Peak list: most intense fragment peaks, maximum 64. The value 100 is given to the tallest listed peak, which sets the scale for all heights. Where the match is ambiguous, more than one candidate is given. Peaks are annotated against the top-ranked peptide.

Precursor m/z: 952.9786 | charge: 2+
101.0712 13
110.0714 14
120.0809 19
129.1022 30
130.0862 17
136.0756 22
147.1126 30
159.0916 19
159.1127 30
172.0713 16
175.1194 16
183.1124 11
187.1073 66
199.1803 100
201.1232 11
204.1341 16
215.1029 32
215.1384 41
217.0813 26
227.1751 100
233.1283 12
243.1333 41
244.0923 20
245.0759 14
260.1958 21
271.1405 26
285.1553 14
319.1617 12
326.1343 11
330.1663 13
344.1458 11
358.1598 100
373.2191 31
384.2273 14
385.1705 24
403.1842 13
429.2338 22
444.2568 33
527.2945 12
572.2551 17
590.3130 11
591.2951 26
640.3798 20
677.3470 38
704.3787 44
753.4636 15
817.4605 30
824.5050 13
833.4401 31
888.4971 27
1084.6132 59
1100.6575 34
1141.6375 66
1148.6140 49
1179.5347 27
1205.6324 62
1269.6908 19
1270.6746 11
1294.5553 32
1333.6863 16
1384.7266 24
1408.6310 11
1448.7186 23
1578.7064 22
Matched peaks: 175.1194 y1; 373.2191 y3; 444.2568 y4; 591.2951 y5; 704.3787 y6; 817.4605 y7; 888.4971 y8; 1148.6140 y10; 1205.6324 y11; 1333.6863 y12; 1448.7186 y13; 243.1333 b2; 358.1598 b3; 572.2551 b5; 527.2945 y5-CH4SO; 640.3798 y6-CH4SO; 753.4636 y7-CH4SO; 1084.6132 y10-CH4SO; 1141.6375 y11-CH4SO; 1269.6908 y12-CH4SO; 1384.7266 y13-CH4SO; 215.1384 a2; 330.1663 a3; 326.1343 int. EDV-H2O; 344.1458 int. EDV; 101.0712 immonium Q; 136.0756 immonium Y
What it could be:
1) LEDVDQGPYAIIM(+15.99)APTR - high
Modified residues: oxidation on M13 | Formula: C83H133N21O28S | Neutral mass: 1903.943 Da | Order not fixed by the main ion series: L1-E2, P8-Y9, P15-T16

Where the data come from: The sample derives from Drosophila melanogaster. The enzyme used for digestion was trypsin. The instrument was Q Exactive, and the fragmentation method was HCD.